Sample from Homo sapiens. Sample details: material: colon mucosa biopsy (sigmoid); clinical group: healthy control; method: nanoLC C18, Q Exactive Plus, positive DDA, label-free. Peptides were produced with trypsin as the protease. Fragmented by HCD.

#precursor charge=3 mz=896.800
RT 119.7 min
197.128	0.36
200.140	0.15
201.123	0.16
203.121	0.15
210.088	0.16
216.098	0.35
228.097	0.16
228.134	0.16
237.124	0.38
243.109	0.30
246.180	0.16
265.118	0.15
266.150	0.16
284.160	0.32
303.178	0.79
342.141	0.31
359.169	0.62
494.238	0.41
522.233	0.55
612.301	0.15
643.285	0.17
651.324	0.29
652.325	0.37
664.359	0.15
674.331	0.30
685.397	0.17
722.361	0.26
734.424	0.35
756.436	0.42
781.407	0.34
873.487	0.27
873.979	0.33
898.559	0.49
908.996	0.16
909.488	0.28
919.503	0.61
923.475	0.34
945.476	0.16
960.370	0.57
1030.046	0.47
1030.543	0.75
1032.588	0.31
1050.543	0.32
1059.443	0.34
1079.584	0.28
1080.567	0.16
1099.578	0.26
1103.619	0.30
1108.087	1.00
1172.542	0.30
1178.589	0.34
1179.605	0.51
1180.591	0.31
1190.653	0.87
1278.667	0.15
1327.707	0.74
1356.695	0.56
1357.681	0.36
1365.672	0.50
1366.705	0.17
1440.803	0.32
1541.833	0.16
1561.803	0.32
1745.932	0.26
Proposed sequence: GSTNLGVNQAGFTLHSAIYAARPDVK with an M+1 precursor [0.90]
Mods: none | Molecular formula: C118H187N35O37 | Matched intensity: 38% | Protein: Alpha-adducin (ADD1, P35611) | Residues: 210-235 | Organism: Homo sapiens | Measured neutral mass: 2687.378 Da (M+1 peak) | Stretches of unproven order: G1-L5, N8-Q9, G11-F12, A21-D24, V25-K26
Fragment annotation:
- 1108.087: y21++
- 1190.653: y11
- 1030.543: y19++ iso1
- 1327.707: y12
- 919.503: y8
- 1030.046: y19++
- 756.436: y7
- 1440.803: y13
- 342.141: b4-H2O
- 1032.588: y9
- 1103.619: y10
- 1079.584: y20++
- 873.487: y16++
- 1745.932: y16
- 1099.578: y21-NH3++
- 685.397: y6
- 908.996: y17++
- 246.180: y2
- 228.097: b3-H2O
- 1541.833: y14
- 612.301: b7-NH3
- 664.359: y12++